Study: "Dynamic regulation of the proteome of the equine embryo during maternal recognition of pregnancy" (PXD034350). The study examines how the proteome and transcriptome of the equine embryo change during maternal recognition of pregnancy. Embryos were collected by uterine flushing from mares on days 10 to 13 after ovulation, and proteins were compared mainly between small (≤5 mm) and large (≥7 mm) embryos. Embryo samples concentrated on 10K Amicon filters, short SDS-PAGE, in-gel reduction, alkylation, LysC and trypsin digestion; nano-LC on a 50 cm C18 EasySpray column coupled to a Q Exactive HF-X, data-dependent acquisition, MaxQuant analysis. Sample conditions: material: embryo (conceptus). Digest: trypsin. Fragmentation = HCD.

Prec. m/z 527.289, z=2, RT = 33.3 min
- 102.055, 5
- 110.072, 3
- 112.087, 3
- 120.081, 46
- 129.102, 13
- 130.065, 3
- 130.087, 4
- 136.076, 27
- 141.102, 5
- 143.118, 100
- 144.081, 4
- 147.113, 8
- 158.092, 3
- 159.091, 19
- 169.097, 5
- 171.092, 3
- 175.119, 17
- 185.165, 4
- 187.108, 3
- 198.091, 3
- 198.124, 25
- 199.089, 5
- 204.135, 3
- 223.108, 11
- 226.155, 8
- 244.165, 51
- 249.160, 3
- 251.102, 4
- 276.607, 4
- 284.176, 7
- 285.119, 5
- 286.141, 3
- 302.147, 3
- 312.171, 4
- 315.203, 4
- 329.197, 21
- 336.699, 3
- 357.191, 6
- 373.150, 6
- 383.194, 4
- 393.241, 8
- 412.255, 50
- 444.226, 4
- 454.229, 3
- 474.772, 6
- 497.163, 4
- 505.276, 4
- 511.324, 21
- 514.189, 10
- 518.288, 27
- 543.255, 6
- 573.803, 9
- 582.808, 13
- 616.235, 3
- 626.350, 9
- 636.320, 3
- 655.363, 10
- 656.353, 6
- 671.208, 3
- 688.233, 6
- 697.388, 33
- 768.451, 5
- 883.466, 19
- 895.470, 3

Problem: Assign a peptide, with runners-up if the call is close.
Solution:
#1 [+57.0215]-IWADVPAPK | 90%

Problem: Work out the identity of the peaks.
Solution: 129.102 -> y1-H2O; 130.087 -> y1-NH3; 141.102 -> internal PA-CO; 143.118 -> a1; 147.113 -> y1; 159.091 -> imm. W; 169.097 -> internal PA; 226.155 -> y2-H2O; 244.165 -> y2; 286.141 -> internal ADV; 315.203 -> y3; 329.197 -> a2; 357.191 -> b2; 373.150 -> internal WAD; 383.194 -> internal ADVP; 412.255 -> y4; 511.324 -> y5; 518.288 -> parent-H2O^2; 543.255 -> b4; 626.350 -> y6; 697.388 -> y7; 883.466 -> y8

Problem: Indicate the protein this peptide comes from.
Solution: Alpha-aminoadipic semialdehyde dehydrogenase (ALDH7A1, A0A9L0R3Y5), residues 128 to 136.

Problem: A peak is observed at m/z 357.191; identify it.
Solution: The peak at m/z 357.191 comes from b2, that is, the first 2 residues (IW), charge 1+.